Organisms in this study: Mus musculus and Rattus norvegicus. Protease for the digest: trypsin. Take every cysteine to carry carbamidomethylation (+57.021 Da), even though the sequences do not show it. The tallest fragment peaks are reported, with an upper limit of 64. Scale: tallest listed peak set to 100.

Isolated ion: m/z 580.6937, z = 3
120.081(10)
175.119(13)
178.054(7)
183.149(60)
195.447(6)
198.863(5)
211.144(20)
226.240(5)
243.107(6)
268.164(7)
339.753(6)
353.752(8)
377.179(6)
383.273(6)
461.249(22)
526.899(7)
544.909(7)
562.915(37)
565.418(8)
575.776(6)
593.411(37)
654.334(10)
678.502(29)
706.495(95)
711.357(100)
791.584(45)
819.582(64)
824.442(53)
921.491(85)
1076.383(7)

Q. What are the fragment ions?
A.
mz,ion
120.081,imm. F
175.119,y1
183.149,int(LP-28)
211.144,int(LP)
243.107,int(GGQ)
268.164,int(PLG)
353.752,b6^2+
383.273,b3
461.249,y8^2+
565.418,a5
593.411,b5
654.334,y5
678.502,a6
706.495,b6
711.357,y6
791.584,a7
819.582,b7
824.442,y7
921.491,y8

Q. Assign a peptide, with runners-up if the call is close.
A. LRLPILLPLGGQFFR
Estimated confidence: very strong, 99%

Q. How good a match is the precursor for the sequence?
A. Taking 580.6943 as the calculated m/z, the error equals -1.0 ppm.

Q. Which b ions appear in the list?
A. b3, b5, b6 and b7.

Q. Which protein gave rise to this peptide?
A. Protein dispatched homolog 2 (Disp2, D3ZBZ6, Rattus norvegicus), residues 682 to 696 (not unique: other genes encoding it, 1).